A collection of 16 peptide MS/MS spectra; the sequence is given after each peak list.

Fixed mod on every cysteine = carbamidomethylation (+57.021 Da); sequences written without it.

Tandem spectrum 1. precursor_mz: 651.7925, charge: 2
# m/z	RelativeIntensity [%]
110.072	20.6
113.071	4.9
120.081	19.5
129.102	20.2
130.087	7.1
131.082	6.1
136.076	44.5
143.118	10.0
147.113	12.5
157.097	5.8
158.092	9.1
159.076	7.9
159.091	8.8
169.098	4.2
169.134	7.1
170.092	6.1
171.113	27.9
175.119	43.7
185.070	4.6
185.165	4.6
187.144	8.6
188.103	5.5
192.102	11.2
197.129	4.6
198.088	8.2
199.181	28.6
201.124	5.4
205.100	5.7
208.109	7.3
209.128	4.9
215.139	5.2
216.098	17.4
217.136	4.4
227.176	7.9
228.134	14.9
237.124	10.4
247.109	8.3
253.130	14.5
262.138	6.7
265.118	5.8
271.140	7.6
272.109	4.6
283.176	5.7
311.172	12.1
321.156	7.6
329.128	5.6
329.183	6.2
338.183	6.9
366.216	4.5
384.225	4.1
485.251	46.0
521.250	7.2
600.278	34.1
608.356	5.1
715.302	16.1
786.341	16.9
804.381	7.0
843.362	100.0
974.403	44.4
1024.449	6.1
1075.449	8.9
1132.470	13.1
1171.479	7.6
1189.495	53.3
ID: IGGTMGADDFYR, probability 0.99
Modifications: none
Calculated mass: 1301.5710 Da
Explained intensity: 65%
Specificity: one end was not made by the enzyme
Annotated peaks: [(843.362, "y7"), (1189.495, "y11"), (485.251, "y3"), (136.076, "Imm-Y"), (974.403, "y8"), (175.119, "y1"), (600.278, "y4"), (171.113, "b2"), (120.081, "Imm-F"), (216.098, "internal-GGT"), (786.341, "y6"), (715.302, "y5"), (228.134, "b3"), (1132.470, "y10"), (311.172, "b4-H2O"), (143.118, "a2"), (158.092, "y1-NH3"), (1075.449, "y9"), (198.088, "internal-GGT-H2O"), (159.076, "internal-GT"), (1171.479, "y11-H2O"), (321.156, "y2-NH3"), (338.183, "y2"), (329.183, "b4"), (131.082, "internal-GT-CO")]

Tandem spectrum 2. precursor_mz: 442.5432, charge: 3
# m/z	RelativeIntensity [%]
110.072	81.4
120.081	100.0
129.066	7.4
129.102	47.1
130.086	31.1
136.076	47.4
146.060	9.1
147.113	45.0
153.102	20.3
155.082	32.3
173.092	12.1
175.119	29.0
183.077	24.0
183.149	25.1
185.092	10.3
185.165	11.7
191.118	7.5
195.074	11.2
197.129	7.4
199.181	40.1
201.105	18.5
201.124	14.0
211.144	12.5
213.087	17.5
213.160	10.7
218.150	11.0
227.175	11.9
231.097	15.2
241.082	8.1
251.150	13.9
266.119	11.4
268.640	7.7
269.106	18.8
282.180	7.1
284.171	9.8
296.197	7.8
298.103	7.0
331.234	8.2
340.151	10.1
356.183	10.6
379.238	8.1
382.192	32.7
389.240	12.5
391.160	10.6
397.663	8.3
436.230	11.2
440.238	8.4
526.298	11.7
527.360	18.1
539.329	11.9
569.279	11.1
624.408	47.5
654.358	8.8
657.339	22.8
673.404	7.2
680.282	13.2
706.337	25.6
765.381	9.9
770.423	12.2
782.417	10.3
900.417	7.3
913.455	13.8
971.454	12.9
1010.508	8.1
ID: EADPMQDAHLAK, probability 0.99
Modifications: none
Calculated mass: 1324.6082 Da
Explained intensity: 30%
Specificity: one end was not made by the enzyme
Annotated peaks: [(110.072, "Imm-H"), (129.102, "y1-H2O"), (147.113, "y1"), (130.086, "y1-NH3"), (183.077, "b2-H2O"), (201.124, "y2-NH3"), (913.455, "y8"), (680.282, "internal-PMQDAH"), (173.092, "a2"), (539.329, "y5"), (218.150, "y2"), (782.417, "y7"), (765.381, "y7-NH3"), (654.358, "y6"), (331.234, "y3"), (1010.508, "y9"), (298.103, "b3-H2O")]

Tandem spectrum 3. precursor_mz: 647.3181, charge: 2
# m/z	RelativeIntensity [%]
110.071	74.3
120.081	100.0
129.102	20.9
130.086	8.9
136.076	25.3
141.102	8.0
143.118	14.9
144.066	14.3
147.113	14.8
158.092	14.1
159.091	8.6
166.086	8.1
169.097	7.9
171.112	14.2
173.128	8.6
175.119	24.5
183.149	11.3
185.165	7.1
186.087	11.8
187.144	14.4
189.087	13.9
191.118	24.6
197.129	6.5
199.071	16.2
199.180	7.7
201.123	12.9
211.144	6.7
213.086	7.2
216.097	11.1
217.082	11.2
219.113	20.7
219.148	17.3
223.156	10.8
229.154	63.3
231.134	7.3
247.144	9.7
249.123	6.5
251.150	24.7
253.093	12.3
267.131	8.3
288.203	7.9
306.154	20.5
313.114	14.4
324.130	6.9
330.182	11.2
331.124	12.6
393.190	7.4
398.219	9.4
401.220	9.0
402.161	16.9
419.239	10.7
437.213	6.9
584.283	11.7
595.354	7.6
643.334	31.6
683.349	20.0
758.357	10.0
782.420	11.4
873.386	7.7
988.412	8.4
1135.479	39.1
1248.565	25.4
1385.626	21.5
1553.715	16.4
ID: HDALFVVMNTF, probability 0.95
Modifications: none
Calculated mass: 1292.6223 Da
Explained intensity: 26%
Specificity: one end was not made by the enzyme
Annotated peaks: [(120.081, "Imm-F"), (110.071, "Imm-H"), (683.349, "b6"), (253.093, "b2"), (584.283, "b5"), (782.420, "b7"), (330.182, "internal-VVM"), (267.131, "y2"), (166.086, "y1"), (324.130, "b3"), (437.213, "b4"), (249.123, "y2-H2O")]

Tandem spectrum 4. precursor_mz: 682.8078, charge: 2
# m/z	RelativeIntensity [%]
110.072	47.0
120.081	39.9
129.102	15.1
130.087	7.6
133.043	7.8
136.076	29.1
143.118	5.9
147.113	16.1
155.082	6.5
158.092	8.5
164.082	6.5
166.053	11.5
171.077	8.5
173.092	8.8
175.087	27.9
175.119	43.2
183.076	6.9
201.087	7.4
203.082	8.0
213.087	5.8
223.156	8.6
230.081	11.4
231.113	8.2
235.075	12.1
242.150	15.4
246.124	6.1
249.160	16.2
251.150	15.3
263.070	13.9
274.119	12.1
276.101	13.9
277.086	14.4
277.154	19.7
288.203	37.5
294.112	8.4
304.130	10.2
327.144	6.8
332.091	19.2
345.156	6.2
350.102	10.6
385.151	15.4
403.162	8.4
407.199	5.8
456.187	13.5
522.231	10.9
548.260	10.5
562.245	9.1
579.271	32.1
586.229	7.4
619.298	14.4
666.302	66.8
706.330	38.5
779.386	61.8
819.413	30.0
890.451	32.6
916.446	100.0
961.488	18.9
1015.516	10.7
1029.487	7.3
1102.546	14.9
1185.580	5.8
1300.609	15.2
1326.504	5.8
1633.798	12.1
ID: N(+0.98)M(+15.99)SVHLSPCFR, probability 0.99
Modifications: deamidation on N1 and oxidation on M2
Calculated mass: 1363.6013 Da
Explained intensity: 48%
Annotated peaks: [(916.446, "y7"), (666.302, "y5"), (779.386, "y6"), (110.072, "Imm-H"), (175.119, "y1"), (120.081, "Imm-F"), (579.271, "y4"), (332.091, "b3-H2O"), (251.150, "internal-HL"), (1102.546, "y9"), (263.070, "b2"), (235.075, "a2"), (522.231, "b5-CH4SO"), (1015.516, "y8"), (350.102, "b3"), (562.245, "y4-NH3"), (223.156, "internal-HL-CO"), (158.092, "y1-NH3"), (133.043, "Imm-C(cam)"), (586.229, "b5"), (1185.580, "y10-CH4SO")]

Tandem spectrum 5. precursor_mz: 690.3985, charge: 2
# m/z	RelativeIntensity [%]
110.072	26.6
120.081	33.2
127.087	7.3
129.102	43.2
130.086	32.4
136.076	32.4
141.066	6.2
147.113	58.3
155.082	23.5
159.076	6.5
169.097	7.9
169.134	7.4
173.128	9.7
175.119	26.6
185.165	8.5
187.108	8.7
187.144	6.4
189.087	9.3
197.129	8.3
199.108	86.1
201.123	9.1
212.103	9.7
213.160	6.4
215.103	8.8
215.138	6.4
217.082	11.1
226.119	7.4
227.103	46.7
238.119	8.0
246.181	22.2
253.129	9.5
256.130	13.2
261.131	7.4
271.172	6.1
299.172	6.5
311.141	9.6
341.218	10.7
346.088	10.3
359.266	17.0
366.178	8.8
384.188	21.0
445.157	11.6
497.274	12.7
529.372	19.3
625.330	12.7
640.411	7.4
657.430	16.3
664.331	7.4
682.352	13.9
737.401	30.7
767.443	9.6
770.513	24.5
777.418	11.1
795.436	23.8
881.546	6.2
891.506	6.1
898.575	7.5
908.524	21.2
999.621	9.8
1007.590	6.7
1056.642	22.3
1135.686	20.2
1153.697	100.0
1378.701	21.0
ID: PEPGTQLQGILVK, probability 0.99
Modifications: none
Calculated mass: 1378.7820 Da
Explained intensity: 59%
Annotated peaks: [(1153.697, "y11"), (199.108, "a2"), (147.113, "y1"), (227.103, "b2"), (129.102, "y1-H2O"), (130.086, "y1-NH3"), (770.513, "y7"), (155.082, "internal-PG"), (1056.642, "y10"), (246.181, "y2"), (384.188, "internal-PGTQ"), (1135.686, "y11-H2O"), (529.372, "y5"), (359.266, "y3"), (657.430, "y6"), (256.130, "internal-PGT"), (625.330, "internal-PGTQLQ"), (497.274, "internal-PGTQL"), (999.621, "y9"), (185.165, "internal-LV-CO"), (238.119, "internal-PGT-H2O"), (898.575, "y8"), (127.087, "internal-PG-CO"), (159.076, "internal-GT"), (299.172, "internal-LQG"), (213.160, "internal-LV"), (141.066, "internal-GT-H2O"), (881.546, "y8-NH3")]

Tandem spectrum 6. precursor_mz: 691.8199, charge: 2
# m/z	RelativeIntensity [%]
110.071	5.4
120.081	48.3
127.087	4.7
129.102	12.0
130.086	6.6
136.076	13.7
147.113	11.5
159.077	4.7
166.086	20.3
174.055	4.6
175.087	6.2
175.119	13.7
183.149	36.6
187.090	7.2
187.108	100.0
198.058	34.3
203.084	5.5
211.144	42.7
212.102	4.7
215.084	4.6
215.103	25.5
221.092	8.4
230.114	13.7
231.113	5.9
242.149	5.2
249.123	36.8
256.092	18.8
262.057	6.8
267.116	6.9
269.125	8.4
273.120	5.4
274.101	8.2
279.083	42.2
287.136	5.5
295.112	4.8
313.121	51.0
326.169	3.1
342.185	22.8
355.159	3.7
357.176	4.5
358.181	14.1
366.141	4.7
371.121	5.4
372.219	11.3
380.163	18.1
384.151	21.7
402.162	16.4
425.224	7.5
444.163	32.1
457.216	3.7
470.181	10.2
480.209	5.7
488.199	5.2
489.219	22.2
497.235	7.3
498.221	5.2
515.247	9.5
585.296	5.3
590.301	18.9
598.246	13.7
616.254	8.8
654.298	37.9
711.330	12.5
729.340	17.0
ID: DVDGTQIPIMM(+15.99)F, probability 0.99
Modifications: oxidation on M11
Calculated mass: 1381.6258 Da
Explained intensity: 56%
Specificity: one end was not made by the enzyme
Annotated peaks: [(187.108, "a2"), (313.121, "y2"), (120.081, "Imm-F"), (654.298, "y5"), (249.123, "y2-CH4SO"), (444.163, "y3"), (215.103, "b2"), (342.185, "internal-PIM"), (489.219, "internal-PIMM(+15.99)"), (166.086, "y1"), (590.301, "y5-CH4SO"), (256.092, "internal-DGT-H2O"), (380.163, "y3-CH4SO"), (729.340, "b7"), (402.162, "internal-DGTQ"), (598.246, "b6-H2O"), (711.330, "b7-H2O"), (616.254, "b6"), (269.125, "internal-GTQ-H2O"), (274.101, "internal-DGT"), (287.136, "internal-GTQ"), (488.199, "b5"), (295.112, "y2-H2O")]

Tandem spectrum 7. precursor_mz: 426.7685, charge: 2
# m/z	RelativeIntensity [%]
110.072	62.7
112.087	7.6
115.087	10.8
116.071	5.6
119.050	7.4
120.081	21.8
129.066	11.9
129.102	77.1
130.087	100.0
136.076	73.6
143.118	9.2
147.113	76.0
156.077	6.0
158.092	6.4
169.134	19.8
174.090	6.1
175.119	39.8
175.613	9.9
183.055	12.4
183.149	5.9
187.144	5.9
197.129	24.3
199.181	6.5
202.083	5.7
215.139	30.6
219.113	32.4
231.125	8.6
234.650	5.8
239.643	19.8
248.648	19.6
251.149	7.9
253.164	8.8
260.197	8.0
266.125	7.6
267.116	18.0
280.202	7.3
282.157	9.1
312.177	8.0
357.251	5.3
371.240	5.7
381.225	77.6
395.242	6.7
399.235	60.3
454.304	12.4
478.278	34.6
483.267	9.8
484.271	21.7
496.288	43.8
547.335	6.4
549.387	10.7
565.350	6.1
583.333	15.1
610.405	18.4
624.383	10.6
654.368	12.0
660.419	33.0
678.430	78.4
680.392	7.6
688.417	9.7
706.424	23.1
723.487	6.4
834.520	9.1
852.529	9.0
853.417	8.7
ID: EIRPPIK, probability 0.95
Modifications: none
Calculated mass: 851.5229 Da
Explained intensity: 54%
Specificity: one end was not made by the enzyme
Annotated peaks: [(130.087, "y1-NH3"), (678.430, "a6"), (381.225, "b3-H2O"), (129.102, "y1-H2O"), (147.113, "y1"), (399.235, "b3"), (496.288, "b4"), (478.278, "b4-H2O"), (215.139, "a2"), (706.424, "b6"), (239.643, "b4-H2O++"), (248.648, "b4++"), (610.405, "y5"), (454.304, "y4"), (688.417, "b6-H2O"), (852.529, "p"), (260.197, "y2"), (112.087, "Imm-R-NH3"), (723.487, "y6"), (371.240, "a3"), (357.251, "y3")]

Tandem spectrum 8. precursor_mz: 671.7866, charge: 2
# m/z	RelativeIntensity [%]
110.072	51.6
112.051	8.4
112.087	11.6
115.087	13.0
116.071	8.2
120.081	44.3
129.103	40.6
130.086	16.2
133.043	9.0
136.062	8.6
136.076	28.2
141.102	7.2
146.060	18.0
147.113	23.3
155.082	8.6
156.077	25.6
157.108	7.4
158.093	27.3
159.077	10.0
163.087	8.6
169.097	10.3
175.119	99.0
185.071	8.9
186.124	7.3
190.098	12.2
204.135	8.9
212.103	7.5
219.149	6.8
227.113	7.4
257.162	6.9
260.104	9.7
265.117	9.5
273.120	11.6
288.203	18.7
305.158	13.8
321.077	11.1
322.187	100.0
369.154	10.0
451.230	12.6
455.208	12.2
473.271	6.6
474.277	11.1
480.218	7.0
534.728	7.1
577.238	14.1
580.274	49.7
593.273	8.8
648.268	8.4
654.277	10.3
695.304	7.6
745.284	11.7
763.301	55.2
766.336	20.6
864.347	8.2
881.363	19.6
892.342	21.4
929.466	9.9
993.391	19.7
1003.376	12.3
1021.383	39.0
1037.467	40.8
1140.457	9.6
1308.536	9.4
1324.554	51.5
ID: W(+3.99)DRDADEEFR, probability 0.90
Modifications: oxidation to kynurenine on W1
Calculated mass: 1341.5586 Da
Explained intensity: 54%
Annotated peaks: [(322.187, "y2"), (175.119, "y1"), (763.301, "b6"), (580.274, "y4"), (120.081, "Imm-F"), (1037.467, "y8"), (1021.383, "b8"), (158.093, "y1-NH3"), (892.342, "b7"), (766.336, "y6"), (993.391, "a8"), (881.363, "y7"), (577.238, "b4"), (305.158, "y2-NH3"), (451.230, "y3"), (1003.376, "b8-H2O"), (745.284, "b6-H2O"), (112.087, "Imm-R-NH3"), (163.087, "a1"), (648.268, "b5"), (864.347, "y7-NH3"), (695.304, "y5"), (157.108, "y1-H2O")]

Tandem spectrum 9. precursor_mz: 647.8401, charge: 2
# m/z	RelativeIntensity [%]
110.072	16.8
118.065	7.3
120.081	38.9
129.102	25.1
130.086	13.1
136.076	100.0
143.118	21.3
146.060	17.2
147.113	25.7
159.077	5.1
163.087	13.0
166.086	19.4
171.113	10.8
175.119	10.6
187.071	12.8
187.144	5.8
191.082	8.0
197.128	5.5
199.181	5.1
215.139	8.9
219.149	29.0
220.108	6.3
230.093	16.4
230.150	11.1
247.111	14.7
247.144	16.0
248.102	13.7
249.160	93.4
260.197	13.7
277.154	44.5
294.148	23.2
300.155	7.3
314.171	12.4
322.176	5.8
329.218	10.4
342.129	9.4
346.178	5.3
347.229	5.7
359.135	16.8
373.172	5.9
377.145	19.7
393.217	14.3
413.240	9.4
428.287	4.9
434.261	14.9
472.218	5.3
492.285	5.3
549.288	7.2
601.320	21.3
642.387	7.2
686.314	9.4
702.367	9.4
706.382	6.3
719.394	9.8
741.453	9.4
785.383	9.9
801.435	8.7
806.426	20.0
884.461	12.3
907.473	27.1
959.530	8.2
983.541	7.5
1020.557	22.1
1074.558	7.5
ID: W(+3.99)GEIVDVVVM(+15.99)K, probability 0.90
Modifications: oxidation to kynurenine on W1 and oxidation on M10
Calculated mass: 1293.6639 Da
Explained intensity: 30%
Annotated peaks: [(147.113, "y1"), (129.102, "y1-H2O"), (294.148, "y2"), (377.145, "b3"), (359.135, "b3-H2O"), (230.093, "b2-H2O"), (393.217, "y3"), (248.102, "b2"), (130.086, "y1-NH3"), (163.087, "a1"), (314.171, "internal-VDV"), (230.150, "y2-CH4SO"), (329.218, "y3-CH4SO"), (785.383, "b7-H2O"), (686.314, "b6-H2O"), (741.453, "y7-CH4SO"), (413.240, "internal-VDVV"), (300.155, "internal-GEI"), (642.387, "y6-CH4SO"), (706.382, "y6"), (220.108, "a2"), (346.178, "internal-VVM(+15.99)"), (492.285, "y4"), (472.218, "b4-H2O"), (428.287, "y4-CH4SO")]

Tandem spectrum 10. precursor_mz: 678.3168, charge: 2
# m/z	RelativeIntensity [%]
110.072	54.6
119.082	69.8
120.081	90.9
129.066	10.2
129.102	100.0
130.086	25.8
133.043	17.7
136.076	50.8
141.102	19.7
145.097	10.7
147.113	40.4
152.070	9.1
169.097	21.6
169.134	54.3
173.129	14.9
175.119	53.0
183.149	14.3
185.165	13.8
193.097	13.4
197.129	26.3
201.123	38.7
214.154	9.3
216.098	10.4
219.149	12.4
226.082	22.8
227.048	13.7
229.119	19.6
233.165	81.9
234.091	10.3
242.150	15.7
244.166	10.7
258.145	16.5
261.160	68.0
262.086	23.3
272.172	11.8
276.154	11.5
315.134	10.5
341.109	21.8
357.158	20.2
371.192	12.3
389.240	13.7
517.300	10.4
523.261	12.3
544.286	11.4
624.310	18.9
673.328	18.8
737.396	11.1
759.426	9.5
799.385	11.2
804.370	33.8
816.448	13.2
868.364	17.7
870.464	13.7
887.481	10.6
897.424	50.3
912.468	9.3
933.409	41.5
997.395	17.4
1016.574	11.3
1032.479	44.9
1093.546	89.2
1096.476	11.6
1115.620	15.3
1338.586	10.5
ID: TCPVCLTSFNR as its M+1 isotope, probability 0.99
Modifications: only the fixed ones
Calculated mass: 1353.6169 Da
Explained intensity: 24%
Annotated peaks: [(120.081, "Imm-F"), (1093.546, "y9"), (175.119, "y1"), (897.424, "y7"), (262.086, "b2"), (357.158, "internal-CPV"), (624.310, "y5"), (133.043, "Imm-C(cam)"), (523.261, "y4"), (737.396, "y6"), (234.091, "a2")]

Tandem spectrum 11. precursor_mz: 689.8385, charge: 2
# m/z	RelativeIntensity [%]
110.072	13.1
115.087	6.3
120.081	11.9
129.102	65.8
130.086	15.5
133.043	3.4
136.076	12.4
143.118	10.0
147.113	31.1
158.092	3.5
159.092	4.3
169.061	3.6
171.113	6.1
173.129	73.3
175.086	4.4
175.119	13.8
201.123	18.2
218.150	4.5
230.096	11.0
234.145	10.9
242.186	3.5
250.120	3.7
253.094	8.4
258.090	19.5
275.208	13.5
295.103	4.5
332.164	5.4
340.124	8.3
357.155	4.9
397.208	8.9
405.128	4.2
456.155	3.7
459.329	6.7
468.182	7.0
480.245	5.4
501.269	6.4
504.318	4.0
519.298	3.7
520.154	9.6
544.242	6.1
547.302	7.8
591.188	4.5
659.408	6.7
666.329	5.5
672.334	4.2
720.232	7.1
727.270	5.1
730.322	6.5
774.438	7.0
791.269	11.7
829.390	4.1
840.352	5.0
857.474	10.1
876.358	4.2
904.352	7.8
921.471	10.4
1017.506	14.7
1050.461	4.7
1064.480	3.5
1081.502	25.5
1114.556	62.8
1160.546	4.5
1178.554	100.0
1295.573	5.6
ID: TVPCM(+15.99)DAEALKK, probability 0.99
Modifications: oxidation on M5
Calculated mass: 1377.6632 Da
Explained intensity: 63%
Specificity: one end was not made by the enzyme
Annotated peaks: [(1178.554, "y10"), (173.129, "a2"), (129.102, "y1-H2O"), (1114.556, "y10-CH4SO"), (147.113, "y1"), (1081.502, "y9"), (201.123, "b2"), (130.086, "y1-NH3"), (1017.506, "y9-CH4SO"), (275.208, "y2"), (921.471, "y8"), (857.474, "y8-CH4SO"), (520.154, "internal-PCM(+15.99)D"), (720.232, "internal-PCM(+15.99)DAE"), (774.438, "y7"), (459.329, "y4"), (659.408, "y6"), (1160.546, "y10-H2O"), (591.188, "internal-PCM(+15.99)DA"), (405.128, "internal-PCM(+15.99)"), (1064.480, "y9-NH3"), (133.043, "Imm-C(cam)")]

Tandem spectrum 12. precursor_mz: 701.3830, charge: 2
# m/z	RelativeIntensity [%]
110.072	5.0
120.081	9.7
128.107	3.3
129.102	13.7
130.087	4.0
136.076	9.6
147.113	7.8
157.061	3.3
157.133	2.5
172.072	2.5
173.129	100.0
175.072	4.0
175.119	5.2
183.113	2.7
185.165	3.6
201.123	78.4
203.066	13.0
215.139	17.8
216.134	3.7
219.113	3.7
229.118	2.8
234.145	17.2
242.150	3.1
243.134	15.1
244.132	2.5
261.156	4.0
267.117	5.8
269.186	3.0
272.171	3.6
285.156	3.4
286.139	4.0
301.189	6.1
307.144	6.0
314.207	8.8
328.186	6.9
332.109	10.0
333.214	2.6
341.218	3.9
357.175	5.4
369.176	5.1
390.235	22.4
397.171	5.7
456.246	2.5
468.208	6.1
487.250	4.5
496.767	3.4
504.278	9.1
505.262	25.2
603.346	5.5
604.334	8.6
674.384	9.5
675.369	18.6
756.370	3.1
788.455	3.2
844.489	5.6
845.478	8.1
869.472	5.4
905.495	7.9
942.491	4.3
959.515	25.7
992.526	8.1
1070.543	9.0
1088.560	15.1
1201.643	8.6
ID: TVIENGIAVN(+0.98)GVSK, probability 0.90
Modifications: deamidation on N10
Calculated mass: 1400.7511 Da
Explained intensity: 71%
Annotated peaks: [(173.129, "a2"), (201.123, "b2"), (959.515, "y10"), (505.262, "y5"), (390.235, "y4"), (675.369, "y7"), (215.139, "internal-IE-CO"), (234.145, "y2"), (1088.560, "y11"), (243.134, "internal-IE"), (129.102, "y1-H2O"), (1070.543, "y11-H2O"), (314.207, "b3"), (604.334, "y6"), (1201.643, "y12"), (845.478, "y9"), (147.113, "y1"), (357.175, "internal-IEN"), (487.250, "y5-H2O"), (942.491, "y10-NH3"), (286.139, "internal-AVN(+0.98)"), (130.087, "y1-NH3"), (341.218, "internal-GIAV"), (216.134, "y2-H2O"), (285.156, "internal-NGI"), (788.455, "y8"), (242.150, "internal-GIA"), (183.113, "b2-H2O"), (333.214, "y3"), (172.072, "internal-NG"), (456.246, "internal-VIEN")]

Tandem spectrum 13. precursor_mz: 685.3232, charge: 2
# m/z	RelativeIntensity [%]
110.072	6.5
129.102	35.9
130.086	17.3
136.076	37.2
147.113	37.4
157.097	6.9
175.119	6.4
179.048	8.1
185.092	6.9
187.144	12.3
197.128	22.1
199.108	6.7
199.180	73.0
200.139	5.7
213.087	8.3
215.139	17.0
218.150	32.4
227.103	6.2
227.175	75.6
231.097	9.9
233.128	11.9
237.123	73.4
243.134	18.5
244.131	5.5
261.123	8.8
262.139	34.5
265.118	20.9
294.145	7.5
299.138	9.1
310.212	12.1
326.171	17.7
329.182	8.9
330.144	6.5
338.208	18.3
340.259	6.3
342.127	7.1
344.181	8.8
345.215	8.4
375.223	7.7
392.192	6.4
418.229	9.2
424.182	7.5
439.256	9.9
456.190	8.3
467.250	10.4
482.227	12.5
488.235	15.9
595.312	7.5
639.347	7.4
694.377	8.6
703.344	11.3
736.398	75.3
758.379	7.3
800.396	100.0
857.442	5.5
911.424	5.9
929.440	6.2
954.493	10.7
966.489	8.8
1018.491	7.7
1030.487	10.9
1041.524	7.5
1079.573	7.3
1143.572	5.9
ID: TYSPYYITSM(+15.99)K, probability 0.85
Modifications: oxidation on M10
Calculated mass: 1368.6272 Da
Explained intensity: 28%
Specificity: one end was not made by the enzyme
Annotated peaks: [(237.123, "a2"), (147.113, "y1"), (136.076, "Imm-Y"), (129.102, "y1-H2O"), (265.118, "b2"), (130.086, "y1-NH3"), (482.227, "y4"), (954.493, "y8-CH4SO"), (418.229, "y4-CH4SO"), (694.377, "y6-CH4SO"), (1018.491, "y8"), (1041.524, "y9-CH4SO"), (294.145, "y2"), (595.312, "y5"), (758.379, "y6"), (857.442, "y7-CH4SO")]

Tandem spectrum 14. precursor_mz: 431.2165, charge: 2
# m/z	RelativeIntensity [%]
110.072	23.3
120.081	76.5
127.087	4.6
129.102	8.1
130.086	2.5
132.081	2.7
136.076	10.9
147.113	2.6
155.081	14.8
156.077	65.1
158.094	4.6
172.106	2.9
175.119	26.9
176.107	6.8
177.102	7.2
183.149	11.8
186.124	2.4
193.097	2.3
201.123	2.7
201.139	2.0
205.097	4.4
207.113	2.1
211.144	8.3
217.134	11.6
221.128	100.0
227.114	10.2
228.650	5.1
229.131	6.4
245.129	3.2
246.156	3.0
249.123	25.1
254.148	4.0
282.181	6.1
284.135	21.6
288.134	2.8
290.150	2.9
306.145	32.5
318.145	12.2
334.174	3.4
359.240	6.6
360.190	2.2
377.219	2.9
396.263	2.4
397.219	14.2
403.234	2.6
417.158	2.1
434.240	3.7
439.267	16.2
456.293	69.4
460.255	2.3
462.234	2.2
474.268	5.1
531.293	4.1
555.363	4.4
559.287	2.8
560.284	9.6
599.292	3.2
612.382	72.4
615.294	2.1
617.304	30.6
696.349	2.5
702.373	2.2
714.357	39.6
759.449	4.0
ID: FPGYLGAH, probability 0.99
Modifications: none
Calculated mass: 860.4181 Da
Explained intensity: 39%
Specificity: one end was not made by the enzyme
Annotated peaks: [(120.081, "Imm-F"), (156.077, "y1"), (714.357, "y7"), (617.304, "y6"), (110.072, "Imm-H"), (284.135, "y3"), (397.219, "y4"), (318.145, "internal-PGY"), (217.134, "a2"), (136.076, "Imm-Y"), (227.114, "y2"), (560.284, "y5"), (334.174, "internal-GYL"), (245.129, "b2"), (559.287, "internal-PGYLGA")]

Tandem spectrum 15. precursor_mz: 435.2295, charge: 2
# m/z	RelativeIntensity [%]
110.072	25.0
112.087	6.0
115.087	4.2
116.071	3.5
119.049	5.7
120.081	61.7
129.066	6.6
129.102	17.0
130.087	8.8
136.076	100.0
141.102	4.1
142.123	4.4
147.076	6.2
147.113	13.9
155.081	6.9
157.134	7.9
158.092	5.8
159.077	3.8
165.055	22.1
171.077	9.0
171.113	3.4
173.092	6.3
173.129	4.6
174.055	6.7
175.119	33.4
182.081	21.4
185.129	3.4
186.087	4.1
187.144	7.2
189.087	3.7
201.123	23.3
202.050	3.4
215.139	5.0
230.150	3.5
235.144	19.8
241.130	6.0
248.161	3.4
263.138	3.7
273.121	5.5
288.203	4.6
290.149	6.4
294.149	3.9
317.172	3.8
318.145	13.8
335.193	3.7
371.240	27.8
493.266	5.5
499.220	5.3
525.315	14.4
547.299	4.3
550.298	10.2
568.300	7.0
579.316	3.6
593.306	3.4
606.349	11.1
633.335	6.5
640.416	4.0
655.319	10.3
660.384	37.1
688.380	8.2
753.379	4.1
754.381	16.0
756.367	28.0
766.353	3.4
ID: LTRPGYY, probability 0.95
Modifications: none
Calculated mass: 868.4443 Da
Explained intensity: 39%
Specificity: one end was not made by the enzyme
Annotated peaks: [(136.076, "Imm-Y"), (660.384, "a6"), (756.367, "y6"), (371.240, "b3"), (182.081, "y1"), (525.315, "b5"), (318.145, "internal-PGY"), (655.319, "y5"), (688.380, "b6"), (187.144, "a2"), (112.087, "Imm-R-NH3"), (499.220, "y4"), (215.139, "b2")]

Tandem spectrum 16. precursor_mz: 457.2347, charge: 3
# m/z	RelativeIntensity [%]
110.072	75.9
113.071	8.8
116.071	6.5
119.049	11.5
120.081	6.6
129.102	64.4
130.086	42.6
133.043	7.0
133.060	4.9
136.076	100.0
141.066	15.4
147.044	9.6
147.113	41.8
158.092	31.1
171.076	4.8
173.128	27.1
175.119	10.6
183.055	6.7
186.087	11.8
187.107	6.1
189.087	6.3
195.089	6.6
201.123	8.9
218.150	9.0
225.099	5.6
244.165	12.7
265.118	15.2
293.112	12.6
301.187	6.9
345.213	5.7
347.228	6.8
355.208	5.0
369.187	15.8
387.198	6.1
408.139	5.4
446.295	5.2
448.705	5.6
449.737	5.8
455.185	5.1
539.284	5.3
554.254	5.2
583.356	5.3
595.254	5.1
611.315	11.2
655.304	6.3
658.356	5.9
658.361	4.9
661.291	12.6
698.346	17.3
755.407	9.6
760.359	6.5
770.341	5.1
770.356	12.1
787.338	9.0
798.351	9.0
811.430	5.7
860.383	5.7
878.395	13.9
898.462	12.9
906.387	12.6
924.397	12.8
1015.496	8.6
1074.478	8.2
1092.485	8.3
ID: ETRPMN(+0.98)GHVSIK, probability 0.98
Modifications: deamidation on N6
Calculated mass: 1368.6820 Da
Explained intensity: 37%
Annotated peaks: [(110.072, "Imm-H"), (129.102, "y1-H2O"), (130.086, "y1-NH3"), (147.113, "y1"), (369.187, "b3-H2O"), (924.397, "b8"), (906.387, "b8-H2O"), (755.407, "y7"), (787.338, "b7"), (1092.485, "b10-H2O"), (347.228, "y3"), (387.198, "b3"), (583.356, "y5"), (446.295, "y4"), (355.208, "internal-TRP")]

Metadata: The study covers Spodoptera frugiperda and Trichoplusia ni. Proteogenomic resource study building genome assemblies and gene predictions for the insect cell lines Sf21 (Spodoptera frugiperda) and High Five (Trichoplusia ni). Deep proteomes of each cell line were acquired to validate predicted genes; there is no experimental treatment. Protein cleavage by trypsin. Multiply charged fragments may be listed at their singly charged m/z, since the data were charge-deconvoluted.